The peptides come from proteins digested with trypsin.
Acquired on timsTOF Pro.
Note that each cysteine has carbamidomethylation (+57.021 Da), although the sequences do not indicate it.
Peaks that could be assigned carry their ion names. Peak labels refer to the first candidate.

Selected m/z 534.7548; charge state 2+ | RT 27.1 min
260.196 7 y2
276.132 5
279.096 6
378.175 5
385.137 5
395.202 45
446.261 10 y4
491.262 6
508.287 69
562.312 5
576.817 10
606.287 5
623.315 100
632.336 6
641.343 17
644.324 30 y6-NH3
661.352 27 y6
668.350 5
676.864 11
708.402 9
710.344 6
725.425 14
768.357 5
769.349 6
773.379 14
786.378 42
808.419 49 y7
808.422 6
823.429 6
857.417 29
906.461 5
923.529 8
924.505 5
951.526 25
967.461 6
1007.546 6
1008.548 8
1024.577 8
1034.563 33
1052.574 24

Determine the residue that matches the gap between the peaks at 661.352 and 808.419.
That is a gap of 147.067, so it matches phenylalanine (F) (residue mass 147.068).

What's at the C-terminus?
K, that is, lysine.

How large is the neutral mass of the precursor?
Take the m/z, subtract 1.00728, multiply what remains by 2, and you get 1067.495 Da.

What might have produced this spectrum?
EMFQSGELK
Confidence: 0.99
Other candidates: none close
Further peaks fit a co-eluting peptide: KLTRPEPETTQAYDLGYR, 4+, precursor 535.28. Ions: y3 = 395.202; y4 = 508.287; y5 = 623.315; b6 = 725.425; y6 = 786.378; y7 = 857.417; b8 = 951.526; b9 = 1052.574